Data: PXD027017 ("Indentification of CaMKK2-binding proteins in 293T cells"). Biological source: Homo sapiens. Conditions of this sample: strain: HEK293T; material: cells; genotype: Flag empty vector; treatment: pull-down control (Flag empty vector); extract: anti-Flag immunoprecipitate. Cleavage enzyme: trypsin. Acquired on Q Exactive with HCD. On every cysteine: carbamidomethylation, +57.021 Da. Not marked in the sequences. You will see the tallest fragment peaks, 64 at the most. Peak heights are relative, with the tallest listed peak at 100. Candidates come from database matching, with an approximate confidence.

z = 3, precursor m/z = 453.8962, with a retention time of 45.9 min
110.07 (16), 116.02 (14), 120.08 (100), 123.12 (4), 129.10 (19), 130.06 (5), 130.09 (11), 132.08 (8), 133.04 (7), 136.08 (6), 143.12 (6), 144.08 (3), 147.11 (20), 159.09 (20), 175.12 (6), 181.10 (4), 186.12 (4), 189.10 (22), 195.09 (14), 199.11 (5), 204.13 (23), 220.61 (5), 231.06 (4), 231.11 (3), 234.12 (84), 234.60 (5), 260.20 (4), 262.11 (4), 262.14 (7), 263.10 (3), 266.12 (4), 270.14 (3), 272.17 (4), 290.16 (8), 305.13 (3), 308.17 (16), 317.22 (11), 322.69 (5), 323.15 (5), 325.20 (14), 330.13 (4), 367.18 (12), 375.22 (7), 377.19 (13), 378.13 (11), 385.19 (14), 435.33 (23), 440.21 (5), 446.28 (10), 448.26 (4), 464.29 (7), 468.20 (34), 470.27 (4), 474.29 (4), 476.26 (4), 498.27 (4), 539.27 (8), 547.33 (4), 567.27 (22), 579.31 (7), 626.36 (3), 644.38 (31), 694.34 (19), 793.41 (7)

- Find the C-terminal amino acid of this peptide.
  It is lysine (K).

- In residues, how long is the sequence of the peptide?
  The peptide has 12 residues.

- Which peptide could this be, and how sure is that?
  HGICVVDDFLGK (confidence 99%)

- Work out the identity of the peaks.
  imm H 110.07
imm F 120.08
y1-H2O 129.10
y1-NH3 130.09
imm C(cam) 133.04
y1 147.11
y2-H2O 186.12
b2 195.09
y2 204.13
int DD 231.06
b4^2 234.60
int DF 263.10
y5^2 290.16
b3 308.17
y3 317.22
int VDD 330.13
int DDF 378.13
a4 440.21
y4-H2O 446.28
y4 464.29
b4 468.20
a5 539.27
b5 567.27
y5 579.31
y6 694.34
y7 793.41

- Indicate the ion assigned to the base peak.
  The signal at m/z 120.08 is annotated imm F: the immonium ion of phenylalanine.

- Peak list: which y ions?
  y1, y2, y3, y4, y5, y6 and y7.

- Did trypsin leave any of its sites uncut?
  Missed sites: 0.

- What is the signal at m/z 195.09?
  The peak at m/z 195.09 comes from b2, that is, the first 2 residues (HG), charge 1+.